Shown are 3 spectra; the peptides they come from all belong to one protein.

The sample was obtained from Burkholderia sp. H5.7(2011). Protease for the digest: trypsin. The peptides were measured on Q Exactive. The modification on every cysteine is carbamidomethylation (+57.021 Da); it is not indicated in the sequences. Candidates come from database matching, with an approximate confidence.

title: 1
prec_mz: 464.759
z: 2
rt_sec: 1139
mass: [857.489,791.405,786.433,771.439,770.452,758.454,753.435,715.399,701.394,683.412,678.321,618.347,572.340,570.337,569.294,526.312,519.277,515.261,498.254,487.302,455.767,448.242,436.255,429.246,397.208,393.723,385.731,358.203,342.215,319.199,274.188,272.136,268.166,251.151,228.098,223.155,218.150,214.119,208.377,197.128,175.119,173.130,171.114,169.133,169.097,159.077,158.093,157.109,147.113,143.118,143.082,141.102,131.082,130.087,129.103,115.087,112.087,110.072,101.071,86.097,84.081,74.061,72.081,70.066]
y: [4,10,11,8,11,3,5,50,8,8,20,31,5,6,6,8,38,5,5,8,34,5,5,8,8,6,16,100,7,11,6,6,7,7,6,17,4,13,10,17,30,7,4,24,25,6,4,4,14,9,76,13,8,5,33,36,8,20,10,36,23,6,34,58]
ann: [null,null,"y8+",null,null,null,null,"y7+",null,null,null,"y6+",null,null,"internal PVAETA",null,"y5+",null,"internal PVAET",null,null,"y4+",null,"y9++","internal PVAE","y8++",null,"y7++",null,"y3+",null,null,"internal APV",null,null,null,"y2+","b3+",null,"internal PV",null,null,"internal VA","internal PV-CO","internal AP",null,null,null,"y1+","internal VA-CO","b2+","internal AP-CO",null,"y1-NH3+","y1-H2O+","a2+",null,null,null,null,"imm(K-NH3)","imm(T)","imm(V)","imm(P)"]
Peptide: AAAPVAETAK
Probability correct: 99%

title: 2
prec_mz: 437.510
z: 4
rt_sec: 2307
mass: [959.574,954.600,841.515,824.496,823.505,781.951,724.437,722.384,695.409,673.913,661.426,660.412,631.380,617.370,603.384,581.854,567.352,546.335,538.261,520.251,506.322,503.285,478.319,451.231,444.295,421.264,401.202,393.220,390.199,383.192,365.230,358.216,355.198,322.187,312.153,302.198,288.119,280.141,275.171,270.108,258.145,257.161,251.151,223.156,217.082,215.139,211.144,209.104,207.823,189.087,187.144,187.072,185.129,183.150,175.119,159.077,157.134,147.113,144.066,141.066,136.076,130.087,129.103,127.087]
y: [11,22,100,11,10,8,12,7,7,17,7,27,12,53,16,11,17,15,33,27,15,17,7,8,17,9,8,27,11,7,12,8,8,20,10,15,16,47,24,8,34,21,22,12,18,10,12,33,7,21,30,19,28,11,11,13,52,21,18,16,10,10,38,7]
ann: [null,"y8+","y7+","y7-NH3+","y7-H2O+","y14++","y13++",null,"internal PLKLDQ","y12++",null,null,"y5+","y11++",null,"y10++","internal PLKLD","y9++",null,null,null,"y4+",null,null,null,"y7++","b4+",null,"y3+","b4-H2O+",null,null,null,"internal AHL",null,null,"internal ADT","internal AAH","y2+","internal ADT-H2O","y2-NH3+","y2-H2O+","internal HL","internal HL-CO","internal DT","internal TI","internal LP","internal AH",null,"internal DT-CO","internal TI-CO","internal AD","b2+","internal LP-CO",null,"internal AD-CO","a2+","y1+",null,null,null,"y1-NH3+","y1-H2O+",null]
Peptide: LADTIAAHLPLKLDQK
Probability correct: 99%

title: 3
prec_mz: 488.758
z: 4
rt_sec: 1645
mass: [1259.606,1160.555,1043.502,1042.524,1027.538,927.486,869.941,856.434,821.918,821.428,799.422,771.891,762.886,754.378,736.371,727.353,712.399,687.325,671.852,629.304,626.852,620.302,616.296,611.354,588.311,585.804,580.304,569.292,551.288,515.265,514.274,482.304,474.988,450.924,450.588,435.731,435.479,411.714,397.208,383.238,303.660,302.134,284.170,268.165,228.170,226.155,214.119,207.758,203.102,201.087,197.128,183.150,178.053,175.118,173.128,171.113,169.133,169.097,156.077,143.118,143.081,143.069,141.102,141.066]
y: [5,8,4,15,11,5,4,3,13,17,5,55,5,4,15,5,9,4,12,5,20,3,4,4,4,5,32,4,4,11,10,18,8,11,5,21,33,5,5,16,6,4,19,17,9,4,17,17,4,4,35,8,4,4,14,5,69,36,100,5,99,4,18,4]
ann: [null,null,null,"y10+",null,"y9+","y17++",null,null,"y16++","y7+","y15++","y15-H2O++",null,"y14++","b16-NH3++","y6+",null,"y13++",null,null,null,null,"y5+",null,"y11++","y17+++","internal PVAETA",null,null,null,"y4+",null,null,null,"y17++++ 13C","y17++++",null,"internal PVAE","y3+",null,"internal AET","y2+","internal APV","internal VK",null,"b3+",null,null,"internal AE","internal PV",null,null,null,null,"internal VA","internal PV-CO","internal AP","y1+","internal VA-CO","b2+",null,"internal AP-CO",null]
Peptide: AAAPVAETAKDAGSTEVVKH
Probability correct: 99%

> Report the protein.
Lon protease (lon, A0AB74DBG3, Burkholderia ubonensis).

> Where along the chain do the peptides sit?
LADTIAAHLPLKLDQK (168-183), AAAPVAETAK (788-797), AAAPVAETAKDAGSTEVVKH (788-807).

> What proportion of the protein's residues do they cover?
4% of the protein: 36 of 807 residues.